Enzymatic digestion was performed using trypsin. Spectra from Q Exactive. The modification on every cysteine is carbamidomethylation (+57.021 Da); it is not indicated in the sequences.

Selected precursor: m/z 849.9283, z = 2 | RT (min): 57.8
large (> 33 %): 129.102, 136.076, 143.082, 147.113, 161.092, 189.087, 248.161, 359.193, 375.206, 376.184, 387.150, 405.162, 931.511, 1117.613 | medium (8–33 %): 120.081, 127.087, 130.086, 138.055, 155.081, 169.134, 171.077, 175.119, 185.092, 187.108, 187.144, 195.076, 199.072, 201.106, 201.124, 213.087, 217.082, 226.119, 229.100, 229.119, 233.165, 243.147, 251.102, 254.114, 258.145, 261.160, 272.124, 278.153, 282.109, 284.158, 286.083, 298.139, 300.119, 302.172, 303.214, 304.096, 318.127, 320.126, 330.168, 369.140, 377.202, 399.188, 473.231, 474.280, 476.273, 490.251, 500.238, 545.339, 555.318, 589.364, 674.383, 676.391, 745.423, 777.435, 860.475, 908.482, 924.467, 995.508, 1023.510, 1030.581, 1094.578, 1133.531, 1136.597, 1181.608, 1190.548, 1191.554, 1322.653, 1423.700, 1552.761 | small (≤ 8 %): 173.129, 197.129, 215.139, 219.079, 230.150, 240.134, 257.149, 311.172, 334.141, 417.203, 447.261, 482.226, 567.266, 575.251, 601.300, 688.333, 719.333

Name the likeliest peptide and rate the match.
1. STTDISVAM[+15.9949]TSLVETK 0.99

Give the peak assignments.
189.087 b2, 405.162 b4, 129.102 y1-H2O, 931.511 y9-CH4SO, 1117.613 y11-CH4SO, 387.150 b4-H2O, 147.113 y1, 161.092 a2, 248.161 y2, 359.193 y3-H2O, 995.508 y9, 476.273 y4, 171.077 b2-H2O, 272.124 b3-H2O, 1181.608 y11, 377.202 y3, 300.119 int TTD-H2O, 676.391 y6, 777.435 y7, 130.086 y1-NH3, 1030.581 y10-CH4SO, 860.475 y8-CH4SO, 924.467 y8, 1322.653 b13, 258.145 int SVA, 302.172 int TSL, 330.168 int TDI, 318.127 int TTD, 1094.578 y10, 320.126 int AM[+15.9949]T, 500.238 b5-H2O, 240.134 int SVA-H2O, 230.150 y2-H2O

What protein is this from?
TldD/PmbA family protein (TDE_1292, Q73N63), residues 49 to 64.

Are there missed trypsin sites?
Zero missed sites.

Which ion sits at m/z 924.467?
For m/z 924.467, the assignment is y8: the last 8 residues (MTSLVETK), charge 1+.